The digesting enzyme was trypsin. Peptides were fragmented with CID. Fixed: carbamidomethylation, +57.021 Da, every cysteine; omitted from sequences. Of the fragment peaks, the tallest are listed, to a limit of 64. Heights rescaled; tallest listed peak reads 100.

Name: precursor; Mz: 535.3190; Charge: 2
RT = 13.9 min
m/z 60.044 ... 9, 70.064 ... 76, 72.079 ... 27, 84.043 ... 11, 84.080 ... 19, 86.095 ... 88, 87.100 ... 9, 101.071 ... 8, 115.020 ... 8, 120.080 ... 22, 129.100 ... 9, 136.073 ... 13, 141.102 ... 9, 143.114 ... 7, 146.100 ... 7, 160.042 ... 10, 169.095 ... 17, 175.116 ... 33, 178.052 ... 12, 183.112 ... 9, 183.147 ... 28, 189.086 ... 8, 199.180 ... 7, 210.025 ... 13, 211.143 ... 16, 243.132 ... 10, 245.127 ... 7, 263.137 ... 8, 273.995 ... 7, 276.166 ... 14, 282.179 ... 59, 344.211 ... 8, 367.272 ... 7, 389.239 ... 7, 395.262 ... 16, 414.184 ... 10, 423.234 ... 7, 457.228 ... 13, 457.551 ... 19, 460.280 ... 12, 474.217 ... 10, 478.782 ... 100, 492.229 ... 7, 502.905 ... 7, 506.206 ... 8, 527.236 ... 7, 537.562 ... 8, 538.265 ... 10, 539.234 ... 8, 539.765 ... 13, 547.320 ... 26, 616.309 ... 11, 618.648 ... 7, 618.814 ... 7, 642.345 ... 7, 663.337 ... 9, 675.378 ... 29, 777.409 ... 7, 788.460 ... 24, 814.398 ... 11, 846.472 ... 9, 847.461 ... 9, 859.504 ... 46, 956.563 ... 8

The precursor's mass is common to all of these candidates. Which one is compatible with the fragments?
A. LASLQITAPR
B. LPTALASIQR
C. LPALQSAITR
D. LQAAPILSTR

Final answer: C, LPALQSAITR. The b and y ion matches total 3 for A, 6 for B, 12 for C and 4 for D.

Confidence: near certain
Peak assignments: 60.04 imm(S); 70.06 imm(P); 86.10 imm(L/I); 87.10 imm(L/I) isotope; 101.07 imm(Q); 175.12 y1; 183.15 a2; 211.14 b2; 276.17 y2; 282.18 b3; 367.27 a4; 395.26 b4; 460.28 y4; 478.78 y9 2+; 547.32 y5; 675.38 y6; 788.46 y7; 859.50 y8; 956.56 y9